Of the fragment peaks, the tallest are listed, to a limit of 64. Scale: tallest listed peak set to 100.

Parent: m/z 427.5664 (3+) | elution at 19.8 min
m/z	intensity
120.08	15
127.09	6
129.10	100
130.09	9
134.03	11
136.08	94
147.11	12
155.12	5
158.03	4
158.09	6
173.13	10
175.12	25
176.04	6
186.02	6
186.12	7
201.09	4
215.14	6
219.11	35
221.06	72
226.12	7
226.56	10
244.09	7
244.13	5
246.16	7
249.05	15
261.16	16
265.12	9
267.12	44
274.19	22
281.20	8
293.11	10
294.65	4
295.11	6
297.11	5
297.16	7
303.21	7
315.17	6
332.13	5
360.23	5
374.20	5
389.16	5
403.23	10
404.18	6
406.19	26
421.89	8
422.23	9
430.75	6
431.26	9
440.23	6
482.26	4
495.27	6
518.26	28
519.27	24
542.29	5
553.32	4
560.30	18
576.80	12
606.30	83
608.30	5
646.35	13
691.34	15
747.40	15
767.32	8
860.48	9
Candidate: KYELTKDEVR (prob. 0.99)
PTMs: none | Elemental formula: C56H93N15O19 | Theoretical neutral mass: 1279.6772 Da | Error: +0.1 ppm | Matched intensity: 29% | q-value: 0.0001 | Taxon: Fervidobacterium pennivorans
Interpreted peaks: immonium Y 136.08 | y1-NH3 158.09 | y1 175.12 | y2 274.19 | y5-NH3^2 315.17 | y6^2 374.20 | y3 403.23 | b3-NH3 404.18 | parent-NH3^3 421.89 | y7-NH3^2 422.23 | y7^2 430.75 | y8^2 495.27 | y4 518.26 | y9^2 576.80 | y5 646.35 | y6 747.40 | y7 860.48

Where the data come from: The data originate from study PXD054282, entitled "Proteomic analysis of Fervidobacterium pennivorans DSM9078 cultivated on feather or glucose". The material is from Fervidobacterium pennivorans DSM 9078. Sample details: strain: DSM 9078; genome: CP003260. Enzyme used for proteolysis: trypsin. MS used: Orbitrap Exploris 480.